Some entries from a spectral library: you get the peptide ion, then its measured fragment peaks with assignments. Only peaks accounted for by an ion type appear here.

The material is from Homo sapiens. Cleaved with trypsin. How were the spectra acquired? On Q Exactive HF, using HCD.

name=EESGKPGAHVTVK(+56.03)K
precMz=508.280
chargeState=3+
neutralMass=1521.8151
# m/e,rel_int (%),Ion
110.072,43,imm H
129.066,7,internal-GA
129.103,100,y1-H2O
130.087,17,y1-NH3
147.113,24,y1
186.124,23,internal-GK
226.119,6,internal-PGA
231.098,30,a2
241.083,17,b2-H2O
259.093,9,b2
273.157,8,internal-SGK
331.235,31,y2
363.177,7,internal-PGAH
384.242,12,y6++
422.252,9,y12+++
430.303,8,y3
438.204,19,b9-H2O++
448.271,5,y8++
462.249,6,internal-PGAHV
496.799,81,y9++
502.276,49,precursor-H2O+++
531.353,40,y4
538.266,6,b11-H2O++
560.848,7,y10++
589.357,7,y11++
630.421,26,y5
632.875,25,y12++
738.339,16,b8-H2O
767.479,8,y6
875.402,8,b9-H2O
895.542,5,y8
992.594,29,y9
Confidence: probable, 90%